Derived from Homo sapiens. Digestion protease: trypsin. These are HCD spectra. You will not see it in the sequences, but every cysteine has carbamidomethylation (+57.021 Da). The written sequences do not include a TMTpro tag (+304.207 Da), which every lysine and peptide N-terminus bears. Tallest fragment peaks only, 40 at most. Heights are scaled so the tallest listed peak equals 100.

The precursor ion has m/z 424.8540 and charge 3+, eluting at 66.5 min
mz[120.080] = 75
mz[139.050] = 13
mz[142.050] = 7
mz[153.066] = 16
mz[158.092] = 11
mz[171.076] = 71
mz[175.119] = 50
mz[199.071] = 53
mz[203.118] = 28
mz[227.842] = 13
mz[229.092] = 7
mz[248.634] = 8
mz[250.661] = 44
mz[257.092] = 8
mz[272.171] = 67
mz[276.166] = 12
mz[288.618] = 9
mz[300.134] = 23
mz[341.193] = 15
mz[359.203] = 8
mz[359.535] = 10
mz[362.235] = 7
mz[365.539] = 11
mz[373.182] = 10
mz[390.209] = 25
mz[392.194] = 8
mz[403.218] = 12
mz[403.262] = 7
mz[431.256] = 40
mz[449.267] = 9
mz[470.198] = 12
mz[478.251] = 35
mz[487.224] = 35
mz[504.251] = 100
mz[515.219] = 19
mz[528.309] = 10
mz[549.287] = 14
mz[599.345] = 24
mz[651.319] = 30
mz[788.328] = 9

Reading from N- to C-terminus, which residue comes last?
Arginine (R).

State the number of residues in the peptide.
8 residues long.

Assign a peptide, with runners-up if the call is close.
GS(+79.97)PAHS(+79.97)PR - secure

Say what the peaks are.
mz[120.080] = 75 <unassigned>
mz[139.050] = 13 <unassigned>
mz[142.050] = 7 <unassigned>
mz[153.066] = 16 <unassigned>
mz[158.092] = 11 <y1-NH3>
mz[171.076] = 71 <unassigned>
mz[175.119] = 50 <y1>
mz[199.071] = 53 <unassigned>
mz[203.118] = 28 <unassigned>
mz[227.842] = 13 <unassigned>
mz[229.092] = 7 <unassigned>
mz[248.634] = 8 <unassigned>
mz[250.661] = 44 <unassigned>
mz[257.092] = 8 <unassigned>
mz[272.171] = 67 <y2>
mz[276.166] = 12 <unassigned>
mz[288.618] = 9 <y4(2+)>
mz[300.134] = 23 <unassigned>
mz[341.193] = 15 <y3-H3PO4>
mz[359.203] = 8 <unassigned>
mz[359.535] = 10 <unassigned>
mz[362.235] = 7 <b1>
mz[365.539] = 11 <unassigned>
mz[373.182] = 10 <unassigned>
mz[390.209] = 25 <unassigned>
mz[392.194] = 8 <precursor-H3PO4(3+)>
mz[403.218] = 12 <unassigned>
mz[403.262] = 7 <unassigned>
mz[431.256] = 40 <b2-H3PO4>
mz[449.267] = 9 <unassigned>
mz[470.198] = 12 <unassigned>
mz[478.251] = 35 <y4-H3PO4>
mz[487.224] = 35 <unassigned>
mz[504.251] = 100 <unassigned>
mz[515.219] = 19 <unassigned>
mz[528.309] = 10 <b3-H3PO4>
mz[549.287] = 14 <y5-H3PO4>
mz[599.345] = 24 <b4-H3PO4>
mz[651.319] = 30 <unassigned>
mz[788.328] = 9 <unassigned>

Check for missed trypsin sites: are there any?
No missed sites.

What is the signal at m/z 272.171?
For m/z 272.171, the assignment is y2: the last 2 residues (PR), charge 1+.

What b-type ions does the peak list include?
b1.

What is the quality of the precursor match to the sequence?
The calculated m/z comes out at 424.8535, for an error of +1.3 ppm.